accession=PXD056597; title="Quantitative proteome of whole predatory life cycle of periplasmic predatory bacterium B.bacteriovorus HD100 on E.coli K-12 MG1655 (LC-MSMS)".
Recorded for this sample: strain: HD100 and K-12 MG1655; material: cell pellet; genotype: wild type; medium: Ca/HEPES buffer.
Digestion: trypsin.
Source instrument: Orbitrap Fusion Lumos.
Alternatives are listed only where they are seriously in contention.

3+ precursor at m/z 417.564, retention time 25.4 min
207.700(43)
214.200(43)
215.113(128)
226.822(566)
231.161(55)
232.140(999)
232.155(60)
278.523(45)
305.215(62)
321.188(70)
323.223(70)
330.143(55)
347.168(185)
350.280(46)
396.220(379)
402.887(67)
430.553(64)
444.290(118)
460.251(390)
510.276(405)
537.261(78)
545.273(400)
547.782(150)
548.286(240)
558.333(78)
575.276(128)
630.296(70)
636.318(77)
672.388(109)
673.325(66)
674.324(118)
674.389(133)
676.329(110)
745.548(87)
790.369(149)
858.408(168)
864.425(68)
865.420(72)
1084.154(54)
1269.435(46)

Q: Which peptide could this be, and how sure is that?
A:
  [+304.2071]-RNTDLDGR (very high)

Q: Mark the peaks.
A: y2 (232.140), y3 (347.168), y4 (460.251), y5 (575.276), y6 (676.329), y7 (790.369), b1^2+ (231.161), b4^2+ (396.220), b6^2+ (510.276), y2-NH3 (215.113), y3-NH3 (330.143), b2-NH3 (558.333), cleaved tag (305.215)

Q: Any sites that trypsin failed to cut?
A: 1 skipped, after R1.

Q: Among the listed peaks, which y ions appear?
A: y2, y3, y4, y5, y6 and y7.

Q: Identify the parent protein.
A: Shikimate synthase (aroK, Q6MHP6), residues 101 to 108.

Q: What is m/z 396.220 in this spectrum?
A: The peak at m/z 396.220 comes from b4^2+, that is, the first 4 residues (RNTD), charge 2+.